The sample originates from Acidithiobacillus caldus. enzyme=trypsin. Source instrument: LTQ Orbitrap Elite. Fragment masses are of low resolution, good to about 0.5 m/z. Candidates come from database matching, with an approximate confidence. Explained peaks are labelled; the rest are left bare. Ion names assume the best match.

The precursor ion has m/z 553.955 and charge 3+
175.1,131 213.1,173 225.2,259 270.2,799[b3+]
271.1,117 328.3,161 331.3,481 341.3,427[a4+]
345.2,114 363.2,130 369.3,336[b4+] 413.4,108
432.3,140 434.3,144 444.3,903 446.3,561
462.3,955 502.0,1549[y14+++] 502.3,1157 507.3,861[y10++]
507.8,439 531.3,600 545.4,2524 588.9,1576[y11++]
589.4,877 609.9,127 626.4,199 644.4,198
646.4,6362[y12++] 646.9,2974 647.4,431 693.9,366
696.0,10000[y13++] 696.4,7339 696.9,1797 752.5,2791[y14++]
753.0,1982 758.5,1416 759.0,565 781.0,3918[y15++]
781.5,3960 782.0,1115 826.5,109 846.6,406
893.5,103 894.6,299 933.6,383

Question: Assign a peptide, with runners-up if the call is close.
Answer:
  VGIVDYGMGNLHSVAK	confident, 99%

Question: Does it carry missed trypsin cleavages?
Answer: Count: 0.

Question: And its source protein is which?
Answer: Imidazole glycerol phosphate synthase subunit HisH (hisH, A0A1E7YS45), residues 8 to 23.

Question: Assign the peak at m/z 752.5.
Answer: m/z 752.5 is due to y14++, that is, the last 14 residues (IVDYGMGNLHSVAK), charge 2+.